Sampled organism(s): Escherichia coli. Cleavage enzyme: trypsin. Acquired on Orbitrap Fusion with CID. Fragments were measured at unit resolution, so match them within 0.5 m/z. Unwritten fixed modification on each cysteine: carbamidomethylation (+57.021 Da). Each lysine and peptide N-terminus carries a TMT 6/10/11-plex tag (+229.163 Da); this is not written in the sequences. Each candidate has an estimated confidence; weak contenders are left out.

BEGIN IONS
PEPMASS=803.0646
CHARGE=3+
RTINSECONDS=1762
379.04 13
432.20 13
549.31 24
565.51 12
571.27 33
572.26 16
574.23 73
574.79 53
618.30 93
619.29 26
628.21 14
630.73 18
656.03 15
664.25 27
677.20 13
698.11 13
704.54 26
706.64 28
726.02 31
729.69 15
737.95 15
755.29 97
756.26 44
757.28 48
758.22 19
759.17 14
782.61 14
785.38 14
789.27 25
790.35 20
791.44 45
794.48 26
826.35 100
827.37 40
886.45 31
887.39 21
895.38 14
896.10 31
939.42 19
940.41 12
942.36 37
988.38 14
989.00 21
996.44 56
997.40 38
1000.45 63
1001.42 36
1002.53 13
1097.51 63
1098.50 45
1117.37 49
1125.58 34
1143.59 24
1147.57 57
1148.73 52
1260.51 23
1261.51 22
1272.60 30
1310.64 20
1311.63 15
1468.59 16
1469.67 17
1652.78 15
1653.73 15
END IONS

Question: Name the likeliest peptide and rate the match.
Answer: ELVGEENFYTGIAHGEQER - 99%

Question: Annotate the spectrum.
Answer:
432.20 y3+
549.31 y10++
571.27 b3+
572.26 b3+ M+1
618.30 y5+
619.29 y5+ M+1
628.21 b4+
630.73 y11++
656.03 b9++
704.54 y12++
706.64 b10++
726.02 b11-H2O++
755.29 y6+
756.26 y6+ M+1
757.28 b5+
758.22 b5+ M+1
782.61 b12-H2O++
791.44 b12++
826.35 y7+
827.37 y7+ M+1
886.45 b6+
887.39 b6+ M+1
895.38 b14++
939.42 y8+
940.41 y8+ M+1
988.38 b16++
996.44 y9+
997.40 y9+ M+1
1000.45 b7+
1001.42 b7+ M+1
1097.51 y10+
1098.50 y10+ M+1
1117.37 b18++
1147.57 b8+
1148.73 b8+ M+1
1260.51 y11+
1261.51 y11+ M+1
1310.64 b9+
1311.63 b9+ M+1
1468.59 b11+
1469.67 b11+ M+1
1652.78 b13+
1653.73 b13+ M+1

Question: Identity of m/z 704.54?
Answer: m/z 704.54 corresponds to y12++, i.e. the last 12 residues (FYTGIAHGEQER), charge 2+.

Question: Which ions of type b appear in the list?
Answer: b3, b4, b5, b6, b7, b8, b9, b10, b11, b12, b13, b14, b16 and b18.

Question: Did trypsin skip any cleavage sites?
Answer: There are none.